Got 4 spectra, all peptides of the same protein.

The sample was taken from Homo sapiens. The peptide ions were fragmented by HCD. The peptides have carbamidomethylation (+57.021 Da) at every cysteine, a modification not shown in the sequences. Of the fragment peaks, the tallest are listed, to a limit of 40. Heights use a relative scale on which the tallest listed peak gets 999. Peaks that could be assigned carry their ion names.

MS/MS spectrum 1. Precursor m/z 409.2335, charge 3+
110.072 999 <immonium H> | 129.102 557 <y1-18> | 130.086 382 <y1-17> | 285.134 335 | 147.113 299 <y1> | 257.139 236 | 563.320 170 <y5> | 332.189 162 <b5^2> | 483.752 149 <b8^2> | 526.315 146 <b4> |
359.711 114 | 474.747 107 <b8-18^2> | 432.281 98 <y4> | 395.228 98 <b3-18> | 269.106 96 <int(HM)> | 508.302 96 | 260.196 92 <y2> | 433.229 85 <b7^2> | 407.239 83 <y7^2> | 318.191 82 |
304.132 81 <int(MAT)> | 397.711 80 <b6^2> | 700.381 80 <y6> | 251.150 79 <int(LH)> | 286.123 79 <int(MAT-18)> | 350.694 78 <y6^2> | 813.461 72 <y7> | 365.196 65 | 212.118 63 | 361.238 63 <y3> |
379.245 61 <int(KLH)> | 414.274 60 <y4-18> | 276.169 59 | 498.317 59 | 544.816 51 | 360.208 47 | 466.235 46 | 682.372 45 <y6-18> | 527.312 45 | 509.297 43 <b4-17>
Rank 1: (ac)-LEKLHMATLK - good

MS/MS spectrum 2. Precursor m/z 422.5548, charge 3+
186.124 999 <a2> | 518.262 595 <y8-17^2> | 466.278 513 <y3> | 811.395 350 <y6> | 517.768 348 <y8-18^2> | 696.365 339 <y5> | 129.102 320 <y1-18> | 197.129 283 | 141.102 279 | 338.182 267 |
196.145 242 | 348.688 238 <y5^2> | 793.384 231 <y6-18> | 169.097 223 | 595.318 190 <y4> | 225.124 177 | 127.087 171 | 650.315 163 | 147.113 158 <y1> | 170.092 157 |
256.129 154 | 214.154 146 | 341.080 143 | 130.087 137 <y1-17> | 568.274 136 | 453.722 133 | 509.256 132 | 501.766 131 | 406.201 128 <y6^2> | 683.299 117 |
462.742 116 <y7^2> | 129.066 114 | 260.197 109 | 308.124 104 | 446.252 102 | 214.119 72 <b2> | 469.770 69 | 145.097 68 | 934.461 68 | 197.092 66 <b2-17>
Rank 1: NVQLDTEYRK - firm

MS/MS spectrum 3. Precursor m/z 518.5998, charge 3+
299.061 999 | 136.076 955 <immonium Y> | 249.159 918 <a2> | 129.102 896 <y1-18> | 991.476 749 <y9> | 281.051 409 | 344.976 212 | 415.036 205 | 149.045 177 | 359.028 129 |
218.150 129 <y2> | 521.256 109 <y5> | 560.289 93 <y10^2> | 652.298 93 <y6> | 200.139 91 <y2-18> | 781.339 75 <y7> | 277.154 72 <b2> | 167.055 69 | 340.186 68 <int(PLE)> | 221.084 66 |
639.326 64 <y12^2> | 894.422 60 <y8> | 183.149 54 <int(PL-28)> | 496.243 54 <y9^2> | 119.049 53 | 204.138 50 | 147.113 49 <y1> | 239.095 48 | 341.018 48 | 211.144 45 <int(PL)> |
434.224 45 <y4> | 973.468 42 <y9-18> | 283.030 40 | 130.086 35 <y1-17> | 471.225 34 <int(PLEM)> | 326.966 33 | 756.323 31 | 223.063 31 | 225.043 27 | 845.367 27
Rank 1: YISAKPLEMSSEAK - firm

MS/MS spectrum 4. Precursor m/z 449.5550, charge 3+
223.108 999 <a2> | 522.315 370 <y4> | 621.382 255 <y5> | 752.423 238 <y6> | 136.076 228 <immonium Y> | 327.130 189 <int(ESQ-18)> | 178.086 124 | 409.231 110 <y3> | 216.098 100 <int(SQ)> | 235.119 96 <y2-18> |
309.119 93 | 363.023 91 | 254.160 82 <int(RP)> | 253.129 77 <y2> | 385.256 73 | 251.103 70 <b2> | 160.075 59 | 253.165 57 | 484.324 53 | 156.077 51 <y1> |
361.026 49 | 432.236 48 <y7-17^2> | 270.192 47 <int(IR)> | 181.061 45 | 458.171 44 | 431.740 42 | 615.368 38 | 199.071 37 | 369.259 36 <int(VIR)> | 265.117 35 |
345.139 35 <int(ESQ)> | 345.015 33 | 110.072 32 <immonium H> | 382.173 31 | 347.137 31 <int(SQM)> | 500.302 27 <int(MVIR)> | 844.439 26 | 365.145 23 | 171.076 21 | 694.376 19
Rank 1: SYESQMVIRPH - firm

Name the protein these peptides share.
StAR-related lipid transfer protein 7, mitochondrial (STARD7, Q9NQZ5).

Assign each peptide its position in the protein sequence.
NVQLDTEYRK (181-190), SYESQMVIRPH (266-276), LEKLHMATLK (315-324), YISAKPLEMSSEAK (335-348).

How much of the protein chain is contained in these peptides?
They cover 12% of the protein, 45 of its 370 residues.